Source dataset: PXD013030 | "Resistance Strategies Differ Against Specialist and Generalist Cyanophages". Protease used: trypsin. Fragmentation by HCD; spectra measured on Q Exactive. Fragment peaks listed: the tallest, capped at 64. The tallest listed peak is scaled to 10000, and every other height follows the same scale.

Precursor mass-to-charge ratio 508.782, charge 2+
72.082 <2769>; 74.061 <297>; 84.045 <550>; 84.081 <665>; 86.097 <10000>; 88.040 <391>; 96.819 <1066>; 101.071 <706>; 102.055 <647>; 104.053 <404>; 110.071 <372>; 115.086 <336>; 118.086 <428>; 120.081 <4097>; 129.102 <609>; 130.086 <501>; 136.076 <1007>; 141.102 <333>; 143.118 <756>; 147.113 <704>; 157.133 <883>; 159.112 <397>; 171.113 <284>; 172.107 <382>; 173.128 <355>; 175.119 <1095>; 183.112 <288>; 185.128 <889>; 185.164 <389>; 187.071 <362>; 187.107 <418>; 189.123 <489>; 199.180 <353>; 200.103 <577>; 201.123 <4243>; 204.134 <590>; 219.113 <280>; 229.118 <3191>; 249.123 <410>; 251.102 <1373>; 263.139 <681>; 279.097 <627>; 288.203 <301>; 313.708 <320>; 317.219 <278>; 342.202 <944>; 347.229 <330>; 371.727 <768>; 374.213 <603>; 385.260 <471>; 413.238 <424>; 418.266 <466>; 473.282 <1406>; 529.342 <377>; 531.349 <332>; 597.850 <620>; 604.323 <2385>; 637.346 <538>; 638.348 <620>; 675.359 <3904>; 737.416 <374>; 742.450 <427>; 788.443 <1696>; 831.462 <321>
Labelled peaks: 175.12: y1 +R, 374.21: y3 +QA, 473.28: y4 +V, 604.32: y5 +M, 675.36: y6 +A, 788.44: y7 +L, 229.12: b2 +DL, 342.20: b3 +L, 413.24: b4 +A, 88.04: a1, 201.12: a2, 157.13: int LA-CO, 172.11: int QA-CO, 185.13: int LA, 200.10: int QA, 72.08: imm(V), 84.05: imm(Q-NH3), 86.10: imm(L/I), 101.07: imm(Q), 104.05: imm(M)
Plausible peptides:
1. DLLAMVQAR [confident]
Matched intensity: 59% | Bond coverage: 6 of 8 | Precursor neutral mass: 1015.549 Da | Order not fixed by the main ion series: D1-L2, Q7-A8